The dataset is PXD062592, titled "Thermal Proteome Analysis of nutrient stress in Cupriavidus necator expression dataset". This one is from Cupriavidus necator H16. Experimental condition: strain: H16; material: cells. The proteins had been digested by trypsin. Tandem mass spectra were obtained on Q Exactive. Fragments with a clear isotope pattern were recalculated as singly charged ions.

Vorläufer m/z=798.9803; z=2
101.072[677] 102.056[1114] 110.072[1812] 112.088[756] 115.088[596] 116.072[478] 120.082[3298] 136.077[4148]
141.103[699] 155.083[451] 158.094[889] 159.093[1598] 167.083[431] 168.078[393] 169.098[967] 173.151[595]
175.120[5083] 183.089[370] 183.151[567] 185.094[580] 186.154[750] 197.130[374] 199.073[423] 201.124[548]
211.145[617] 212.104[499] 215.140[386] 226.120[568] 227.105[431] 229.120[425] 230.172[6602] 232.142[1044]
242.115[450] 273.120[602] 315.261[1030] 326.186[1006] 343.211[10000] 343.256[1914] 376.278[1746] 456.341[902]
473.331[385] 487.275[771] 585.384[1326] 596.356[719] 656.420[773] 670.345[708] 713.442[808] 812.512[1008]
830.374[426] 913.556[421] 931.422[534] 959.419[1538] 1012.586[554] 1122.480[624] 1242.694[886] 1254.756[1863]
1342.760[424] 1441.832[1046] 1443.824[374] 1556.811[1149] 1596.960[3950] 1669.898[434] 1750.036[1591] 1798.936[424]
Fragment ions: 343.21 -> y3, 230.17 -> intact tag, 175.12 -> y1, 1596.96 -> p, 343.26 -> b1, 1254.76 -> b10, 585.38 -> b3, 102.06 -> imm(E), 315.26 -> a1, 812.51 -> b6, 326.19 -> y3-NH3, 456.34 -> b2, 158.09 -> y1-NH3, 713.44 -> b5, 656.42 -> b4, 112.09 -> imm(R-NH3), 1012.59 -> y10, 913.56 -> b7
Proposed sequence: [TMT6plex]-LLEAGVTLLDPAR
Estimated confidence: 99%
Other possibilities: -
Chemical formula: C69[13C]4H126N17[15N]O21; Theoretical neutral mass: 1595.9449 Da; Share of listed intensity explained: 51%; Cleavages seen: 9 of 12; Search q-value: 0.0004; From protein: Bifunctional protein GlmU (glmU, Q0KF07); Location: 243-255; Organism: Cupriavidus necator; Measured neutral mass: 1595.946 Da